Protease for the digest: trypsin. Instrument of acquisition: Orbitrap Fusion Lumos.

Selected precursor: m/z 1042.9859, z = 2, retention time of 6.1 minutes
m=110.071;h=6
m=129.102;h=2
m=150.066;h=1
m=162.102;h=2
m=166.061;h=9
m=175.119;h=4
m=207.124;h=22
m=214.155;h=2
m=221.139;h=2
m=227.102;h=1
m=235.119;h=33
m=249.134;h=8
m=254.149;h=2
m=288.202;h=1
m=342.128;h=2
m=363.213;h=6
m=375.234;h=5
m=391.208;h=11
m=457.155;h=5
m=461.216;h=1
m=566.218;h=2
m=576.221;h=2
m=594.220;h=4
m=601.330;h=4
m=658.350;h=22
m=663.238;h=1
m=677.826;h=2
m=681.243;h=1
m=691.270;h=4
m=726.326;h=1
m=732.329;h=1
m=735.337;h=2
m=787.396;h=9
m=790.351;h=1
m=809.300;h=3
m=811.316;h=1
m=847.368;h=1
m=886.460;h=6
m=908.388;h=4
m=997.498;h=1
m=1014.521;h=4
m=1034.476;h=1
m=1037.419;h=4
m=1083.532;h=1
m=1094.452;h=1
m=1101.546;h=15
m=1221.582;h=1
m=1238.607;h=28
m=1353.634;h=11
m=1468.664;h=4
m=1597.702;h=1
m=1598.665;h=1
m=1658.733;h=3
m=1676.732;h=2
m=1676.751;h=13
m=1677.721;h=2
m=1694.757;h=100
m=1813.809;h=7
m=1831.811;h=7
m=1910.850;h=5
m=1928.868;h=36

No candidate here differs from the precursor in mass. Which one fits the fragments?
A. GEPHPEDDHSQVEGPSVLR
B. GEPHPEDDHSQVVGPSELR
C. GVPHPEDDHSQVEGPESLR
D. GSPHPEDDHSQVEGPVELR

Choice C, GVPHPEDDHSQVEGPESLR.

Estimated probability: 99%
Interpreted peaks: {"immonium H": 110.071, "a2": 129.102, "y1": 175.119, "internal PH-CO": 207.124, "internal PE": 227.102, "internal PH": 235.119, "b3": 254.149, "y2": 288.202, "internal PED": 342.128, "a4": 363.213, "y3": 375.234, "b4": 391.208, "internal PEDD": 457.155, "internal PHPE": 461.216, "y5": 601.330, "y6": 658.350, "internal PEDDHS": 681.243, "internal PHPEDD": 691.270, "y13-NH3 2+": 726.326, "b7": 732.329, "y7": 787.396, "y14-H2O 2+": 790.351, "y8": 886.460, "y9-NH3": 997.498, "y9": 1014.521, "prec-NH3 2+": 1034.476, "y10-H2O": 1083.532, "y10": 1101.546, "y11-NH3": 1221.582, "y11": 1238.607, "y12": 1353.634, "y13": 1468.664, "y14": 1597.702, "y15-H2O": 1676.751, "y15-NH3": 1677.721, "y15": 1694.757, "y16-H2O": 1813.809, "y16": 1831.811, "b18": 1910.850, "y17": 1928.868}